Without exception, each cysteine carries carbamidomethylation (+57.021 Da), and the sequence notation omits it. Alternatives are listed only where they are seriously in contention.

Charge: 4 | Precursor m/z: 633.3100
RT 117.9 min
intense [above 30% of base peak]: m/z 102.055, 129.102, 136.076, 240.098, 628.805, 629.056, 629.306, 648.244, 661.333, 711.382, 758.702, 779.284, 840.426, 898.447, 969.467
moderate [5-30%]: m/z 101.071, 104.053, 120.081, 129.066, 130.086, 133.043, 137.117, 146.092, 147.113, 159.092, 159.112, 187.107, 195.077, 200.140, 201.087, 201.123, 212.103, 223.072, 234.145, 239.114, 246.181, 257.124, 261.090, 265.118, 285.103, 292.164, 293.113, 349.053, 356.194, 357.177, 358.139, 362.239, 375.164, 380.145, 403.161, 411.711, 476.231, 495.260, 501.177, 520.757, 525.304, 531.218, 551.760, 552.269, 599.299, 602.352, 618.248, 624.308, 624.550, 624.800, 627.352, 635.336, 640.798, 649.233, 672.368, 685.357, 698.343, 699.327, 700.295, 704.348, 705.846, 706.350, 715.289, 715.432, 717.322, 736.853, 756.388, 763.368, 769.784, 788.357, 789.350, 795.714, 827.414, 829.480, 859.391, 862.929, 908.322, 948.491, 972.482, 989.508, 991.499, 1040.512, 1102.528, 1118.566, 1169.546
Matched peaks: a_1 = 101.071, immonium E = 102.055, y_1-H2O = 129.102, y_1-NH3 = 130.086, immonium Y = 136.076, y_1 = 147.113, immonium W = 159.092, internal SV-CO = 159.112, internal SV = 187.107, internal AK = 200.140, internal EA = 201.087, y_2 = 234.145, b_2-H2O = 239.114, b_2-NH3 = 240.098, b_2 = 257.124, internal YE-CO = 265.118, internal YK = 292.164, internal YE = 293.113, y_5++ = 356.194, internal N(deam)LQ = 357.177, y_3 = 362.239, internal YES = 380.145, b_3-NH3 = 403.161, y_6-H2O++ = 411.711, y_7-H2O++ = 476.231, y_8++ = 520.757, y_4 = 525.304, b_4-H2O = 531.218, b_10-H2O++ = 551.760, y_15+++ = 599.299, b_5-H2O = 618.248, precursor-H2O++++ = 628.805, precursor-NH3++++ = 629.056, precursor-NH3++++ M+1 = 629.306, y_10-NH3++ = 640.798, y_17+++ = 661.333, y_18+++ = 704.348, y_11++ = 705.846, y_11++ M+1 = 706.350, y_5 = 711.382, b_6-H2O = 717.322, b_13-H2O++ = 736.853, y_19+++ = 758.702, y_12++ = 763.368, b_7-H2O = 788.357, y_13++ = 827.414, y_6 = 840.426, b_8-H2O = 859.391, y_14++ = 862.929, y_15++ = 898.447, y_7 = 969.467, y_17++ = 991.499, y_8 = 1040.512, y_9 = 1169.546
Best hit: QQYESVAAKN(deam)LQEAEEWYKSK (85%) / QQYESVAAKNLQ(deam)EAEEWYKSK (15%)
Modified residues: deamidation on N10
Chemical formula: C112H168N28O39
Monoisotopic mass: 2529.2023 Da
Protein: Vimentin (VIM, P08670)
Taxon: Homo sapiens
Measured neutral mass: 2529.211 Da
Order taken from the database: S5-V6, L11-Q12

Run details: Species sampled: Homo sapiens. Proteome characterization of gland-confined prostate tumors and adjacent non-malignant prostate tissue from formalin-fixed paraffin-embedded radical prostatectomy specimens. Each tissue extract was quantified against a super-SILAC spike-in standard and fractionated by strong anion exchange into six fractions. This part of the dataset holds six tissue samples. Experimental condition: material: FFPE prostate tissue; extract: whole cell protein extract; method: super-SILAC spike-in, SAX fractionation, Q Exactive. The digesting enzyme was trypsin. These are HCD spectra.